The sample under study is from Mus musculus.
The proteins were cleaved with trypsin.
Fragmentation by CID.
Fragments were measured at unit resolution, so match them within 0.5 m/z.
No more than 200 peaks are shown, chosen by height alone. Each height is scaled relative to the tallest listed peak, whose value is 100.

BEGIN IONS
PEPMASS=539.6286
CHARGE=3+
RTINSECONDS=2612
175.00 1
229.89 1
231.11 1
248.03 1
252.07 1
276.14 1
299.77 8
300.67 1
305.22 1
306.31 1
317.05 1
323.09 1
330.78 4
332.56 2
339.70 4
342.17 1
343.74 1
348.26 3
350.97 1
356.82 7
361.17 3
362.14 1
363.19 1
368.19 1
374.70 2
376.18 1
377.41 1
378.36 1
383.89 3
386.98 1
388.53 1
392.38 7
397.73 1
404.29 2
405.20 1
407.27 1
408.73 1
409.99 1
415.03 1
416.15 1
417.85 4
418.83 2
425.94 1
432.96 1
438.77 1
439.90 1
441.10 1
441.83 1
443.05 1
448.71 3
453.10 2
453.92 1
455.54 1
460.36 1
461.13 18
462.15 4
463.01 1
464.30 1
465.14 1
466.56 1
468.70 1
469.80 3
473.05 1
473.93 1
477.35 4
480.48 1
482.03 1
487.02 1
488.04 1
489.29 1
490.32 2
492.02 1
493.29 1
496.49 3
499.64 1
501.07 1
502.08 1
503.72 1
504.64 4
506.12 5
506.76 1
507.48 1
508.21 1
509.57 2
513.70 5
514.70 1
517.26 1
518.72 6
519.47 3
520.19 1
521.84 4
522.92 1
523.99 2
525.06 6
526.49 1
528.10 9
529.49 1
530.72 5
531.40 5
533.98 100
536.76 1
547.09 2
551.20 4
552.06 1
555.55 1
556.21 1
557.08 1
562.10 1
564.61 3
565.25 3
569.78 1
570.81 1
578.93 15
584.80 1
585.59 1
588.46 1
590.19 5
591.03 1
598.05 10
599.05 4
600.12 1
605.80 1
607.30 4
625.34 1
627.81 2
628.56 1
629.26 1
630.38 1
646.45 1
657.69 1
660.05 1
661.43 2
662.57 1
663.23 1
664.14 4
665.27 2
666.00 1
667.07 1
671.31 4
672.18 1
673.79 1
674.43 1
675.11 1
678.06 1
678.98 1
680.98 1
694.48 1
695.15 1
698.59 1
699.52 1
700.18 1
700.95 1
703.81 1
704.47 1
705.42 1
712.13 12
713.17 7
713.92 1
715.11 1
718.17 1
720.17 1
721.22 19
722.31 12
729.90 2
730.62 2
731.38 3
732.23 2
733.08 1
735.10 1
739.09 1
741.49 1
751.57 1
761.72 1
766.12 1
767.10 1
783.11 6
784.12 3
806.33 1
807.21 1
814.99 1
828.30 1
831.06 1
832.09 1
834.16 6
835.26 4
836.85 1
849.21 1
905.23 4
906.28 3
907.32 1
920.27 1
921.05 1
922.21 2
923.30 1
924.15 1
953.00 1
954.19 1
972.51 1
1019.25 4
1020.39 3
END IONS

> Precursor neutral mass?
1615.864 Da, calculated as (m/z − 1.00728) × 3.

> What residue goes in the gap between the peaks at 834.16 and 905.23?
It works out to 71.07, which fits alanine (A) (residue mass 71.04).

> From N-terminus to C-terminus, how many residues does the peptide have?
13 residues in total.

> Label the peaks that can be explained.
721.22,b5
461.13,y4
578.93,b9^2+
712.13,y6
722.31,b5 13C
598.05,y5
713.17,y6 13C
783.11,y7
834.16,b6
671.31,b11^2+
551.20,b3
1019.25,b8
835.26,b6 13C
905.23,b7
462.15,y4 13C
599.05,y5 13C
664.14,b4
1020.39,b8 13C
784.12,y7 13C
906.28,b7 13C
448.71,y8^2+
665.27,b4 13C
552.06,b3 13C

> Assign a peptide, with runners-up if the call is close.
1) [TMT6plex]-GTYLGLANHGQTR (99%)

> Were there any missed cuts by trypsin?
Missed cleavages: none.

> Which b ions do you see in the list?
b3, b4, b5, b6, b7, b8, b9 and b11.

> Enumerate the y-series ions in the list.
y4, y5, y6, y7 and y8.

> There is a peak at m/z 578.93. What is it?
Ion b9^2+ is the peak at m/z 578.93: the first 9 residues (GTYLGLANH), charge 2+.